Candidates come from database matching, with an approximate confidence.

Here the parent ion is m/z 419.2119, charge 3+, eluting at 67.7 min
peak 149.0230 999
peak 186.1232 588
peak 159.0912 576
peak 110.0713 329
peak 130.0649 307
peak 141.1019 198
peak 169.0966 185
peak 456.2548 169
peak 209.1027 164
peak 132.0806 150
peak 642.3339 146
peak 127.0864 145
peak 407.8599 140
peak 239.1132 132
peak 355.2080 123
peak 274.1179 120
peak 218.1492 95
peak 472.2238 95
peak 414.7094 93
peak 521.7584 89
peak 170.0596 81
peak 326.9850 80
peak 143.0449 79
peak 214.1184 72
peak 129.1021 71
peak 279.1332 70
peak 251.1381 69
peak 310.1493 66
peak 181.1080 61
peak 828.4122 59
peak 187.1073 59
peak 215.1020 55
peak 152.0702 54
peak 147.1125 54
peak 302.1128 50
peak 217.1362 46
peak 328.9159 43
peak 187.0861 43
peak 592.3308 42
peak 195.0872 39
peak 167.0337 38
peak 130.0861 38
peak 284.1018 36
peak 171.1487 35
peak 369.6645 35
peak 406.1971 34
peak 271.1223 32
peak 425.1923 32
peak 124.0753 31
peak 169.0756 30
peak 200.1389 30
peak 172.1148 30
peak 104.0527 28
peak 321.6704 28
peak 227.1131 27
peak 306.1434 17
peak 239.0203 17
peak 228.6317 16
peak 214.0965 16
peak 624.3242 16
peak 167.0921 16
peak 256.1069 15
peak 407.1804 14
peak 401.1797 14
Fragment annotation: a2 186.12; immonium W 159.09; immonium H 110.07; y4 456.25; y5 642.33; y3 355.21; y2 218.15; y7++ 472.22; y6++ 414.71; y8++ 521.76; b2 214.12; y1-H2O 129.10; internal THA 310.15; y6 828.41; y1 147.11; y1-NH3 130.09; y6-NH3++ 406.20; internal WTH 425.19; y2-H2O 200.14; y5++ 321.67; y4++ 228.63; y5-H2O 624.32; internal WTH-H2O 407.18; internal VDW 401.18
Likeliest peptide: NVVDWWTHAK
Conf.: 0.99
Not ruled out: none found
Mass error: -0.5 ppm; Matched intensity: 43%; Cleavages seen: 8 of 9; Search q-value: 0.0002; Source protein: Bm2700 (Bm2700, A0A1I9GD78); Protein positions: 41-50; Residues the ladder does not order: N1-V2

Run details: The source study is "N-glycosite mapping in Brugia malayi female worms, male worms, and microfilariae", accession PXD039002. The sample was taken from Brugia malayi. The study maps N-linked glycosylation sites across the proteome of the filarial parasite Brugia malayi at three host stages: adult female worms, adult male worms and microfilariae. Tryptic peptides were deglycosylated with PNGase F in 18O water, either without enrichment (total) or after Fbs1-GYR enrichment of N-glycopeptides. Each stage sample was a pooled lysate analysed in technical triplicate. Recorded for this sample: material: whole worms; time: adult female; treatment: PNGase F deglycosylation in 18O water; extract: total tryptic peptides (no enrichment). Protease: trypsin. The spectra come from Q Exactive, and fragmentation was by HCD.